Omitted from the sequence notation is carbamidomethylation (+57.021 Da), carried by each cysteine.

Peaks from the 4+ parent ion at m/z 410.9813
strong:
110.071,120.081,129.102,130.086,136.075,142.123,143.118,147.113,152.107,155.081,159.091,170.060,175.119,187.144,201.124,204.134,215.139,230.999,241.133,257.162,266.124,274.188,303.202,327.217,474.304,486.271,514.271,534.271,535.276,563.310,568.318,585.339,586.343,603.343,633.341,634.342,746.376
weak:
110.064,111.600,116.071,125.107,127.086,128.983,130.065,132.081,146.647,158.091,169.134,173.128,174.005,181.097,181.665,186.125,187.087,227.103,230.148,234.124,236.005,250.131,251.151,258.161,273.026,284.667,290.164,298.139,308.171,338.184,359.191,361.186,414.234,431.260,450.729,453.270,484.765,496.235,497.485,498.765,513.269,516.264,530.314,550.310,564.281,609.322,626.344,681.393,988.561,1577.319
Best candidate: LTPGFHGLHIHQVGK
Probability correct: 99%
Molecular formula: C76H117N23O18; Calculated mass: 1639.8947 Da; Explained intensity: 29%; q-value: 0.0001; Protein: Superoxide dismutase [Cu-Zn] (sodC, P9WGE9); Location: 108-122; Taxon: Mycobacterium tuberculosis; Neutral mass: 1639.896 Da; Residues whose order the peaks leave open: L1-T2, P3-F5, G7-H9
Annotation: 110.071 (imm. H); 120.081 (imm. F); 129.102 (y1-H2O); 130.086 (y1-NH3); 147.113 (y1); 152.107 (y3++); 186.125 (y2-H2O); 187.144 (a2); 204.134 (y2); 215.139 (b2); 284.667 (y5++); 303.202 (y3); 308.171 (int. HGL); 414.234 (y4-NH3); 431.260 (y4); 486.271 (y9-NH3++); 516.264 (int. HIHQ); 563.310 (y10++); 568.318 (y5); 681.393 (y6); 988.561 (y9)
Looks chimeric with: TKEPGIESIVR/3 at m/z 410.23, with 175.119 (y1); 230.148 (b2); 274.188 (y2); 359.191 (b3); 474.304 (y4); 513.269 (b5); 603.343 (y5)

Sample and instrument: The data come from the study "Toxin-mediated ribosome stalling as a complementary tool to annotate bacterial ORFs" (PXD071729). The sample was sourced from Mycobacterium tuberculosis H37Rv. The protease here was trypsin. MS used: Orbitrap Eclipse.